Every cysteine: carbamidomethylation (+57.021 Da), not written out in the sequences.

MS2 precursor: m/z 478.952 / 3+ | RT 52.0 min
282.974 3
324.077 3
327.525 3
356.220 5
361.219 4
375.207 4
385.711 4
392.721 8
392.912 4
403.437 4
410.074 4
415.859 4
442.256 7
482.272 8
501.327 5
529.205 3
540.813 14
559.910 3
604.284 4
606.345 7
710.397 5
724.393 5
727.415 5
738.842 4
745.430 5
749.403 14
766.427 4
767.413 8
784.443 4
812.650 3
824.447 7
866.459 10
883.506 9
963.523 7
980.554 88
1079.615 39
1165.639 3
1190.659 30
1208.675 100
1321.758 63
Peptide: ILEVPVGPELRGR (prob. 99%)
Modified residues: none
Molecular formula: C64H111N19O18
Calculated monoisotopic mass: 1433.8354 Da
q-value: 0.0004
Measured neutral mass: 1433.834 Da
Fragment matches: b3 (356.22), y7 2+ (392.72), y8 2+ (442.26), y9-NH3 2+ (482.27), y4 (501.33), y6-NH3 (710.40), y6 (727.42), y7-H2O (766.43), y7-NH3 (767.41), y7 (784.44), y8 (883.51), y9-NH3 (963.52), y9 (980.55), y10 (1079.62), y11-H2O (1190.66), y11 (1208.68), y12 (1321.76)

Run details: Proteins were digested with trypsin. Acquired on timsTOF Pro.